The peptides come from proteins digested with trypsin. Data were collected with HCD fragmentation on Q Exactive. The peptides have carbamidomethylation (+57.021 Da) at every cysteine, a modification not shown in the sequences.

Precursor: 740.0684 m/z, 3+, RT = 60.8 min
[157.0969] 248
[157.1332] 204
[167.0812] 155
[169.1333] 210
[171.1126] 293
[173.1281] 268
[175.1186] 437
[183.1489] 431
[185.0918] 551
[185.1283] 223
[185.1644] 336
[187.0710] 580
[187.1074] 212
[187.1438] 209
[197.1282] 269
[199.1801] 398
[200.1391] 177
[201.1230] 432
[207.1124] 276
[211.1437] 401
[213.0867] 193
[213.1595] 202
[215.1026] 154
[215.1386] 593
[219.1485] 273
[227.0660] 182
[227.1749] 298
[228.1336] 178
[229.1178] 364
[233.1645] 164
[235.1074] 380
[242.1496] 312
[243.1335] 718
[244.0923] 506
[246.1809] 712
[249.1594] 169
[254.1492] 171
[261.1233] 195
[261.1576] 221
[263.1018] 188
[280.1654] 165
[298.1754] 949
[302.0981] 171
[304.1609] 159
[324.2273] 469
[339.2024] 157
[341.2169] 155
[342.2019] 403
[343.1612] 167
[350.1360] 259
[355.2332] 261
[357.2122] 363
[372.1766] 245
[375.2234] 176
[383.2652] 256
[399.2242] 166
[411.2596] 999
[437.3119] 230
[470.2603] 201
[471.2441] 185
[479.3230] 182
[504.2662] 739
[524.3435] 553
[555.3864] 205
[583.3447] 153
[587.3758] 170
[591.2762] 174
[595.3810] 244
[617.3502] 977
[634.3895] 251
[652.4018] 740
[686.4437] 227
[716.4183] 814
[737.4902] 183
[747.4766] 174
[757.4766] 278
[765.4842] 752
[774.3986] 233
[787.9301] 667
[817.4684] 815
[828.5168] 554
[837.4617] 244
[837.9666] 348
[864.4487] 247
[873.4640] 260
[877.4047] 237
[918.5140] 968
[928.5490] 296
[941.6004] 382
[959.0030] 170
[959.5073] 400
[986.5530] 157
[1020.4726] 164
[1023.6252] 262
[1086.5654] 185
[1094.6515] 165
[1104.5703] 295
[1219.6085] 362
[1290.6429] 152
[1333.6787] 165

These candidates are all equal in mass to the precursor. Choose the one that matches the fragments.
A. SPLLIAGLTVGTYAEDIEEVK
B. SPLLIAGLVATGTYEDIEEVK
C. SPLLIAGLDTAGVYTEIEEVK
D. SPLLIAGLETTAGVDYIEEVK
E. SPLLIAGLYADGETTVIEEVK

SPLLIAGLYADGETTVIEEVK, option E. b and y ion matches: 11 for A, 11 for B, 11 for C, 11 for D and 18 for E.

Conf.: firm, 99%
Peaks accounted for:
y2: 246.1809
y3: 375.2234
y4: 504.2662
y5: 617.3502
y6: 716.4183
y7: 817.4684
y8: 918.5140
y10: 1104.5703
y11: 1219.6085
y12: 1290.6429
b2: 185.0918
b3: 298.1754
b4: 411.2596
b5: 524.3435
b6: 595.3810
b7: 652.4018
b8: 765.4842
b9: 928.5490
y3-H2O: 357.2122
y10-H2O: 1086.5654
b2-H2O: 167.0812
b3-H2O: 280.1654
b7-H2O: 634.3895
b8-H2O: 747.4766
a2: 157.0969
a4: 383.2652
a8: 737.4902
int(IAG): 242.1496
int(ADG): 244.0923
int(DGE): 302.0981
int(PLL): 324.2273
int(VIE): 342.2019
int(YAD): 350.1360
int(LIAG): 355.2332
int(IEE): 372.1766
int(PLLI): 437.3119
int(VIEE): 471.2441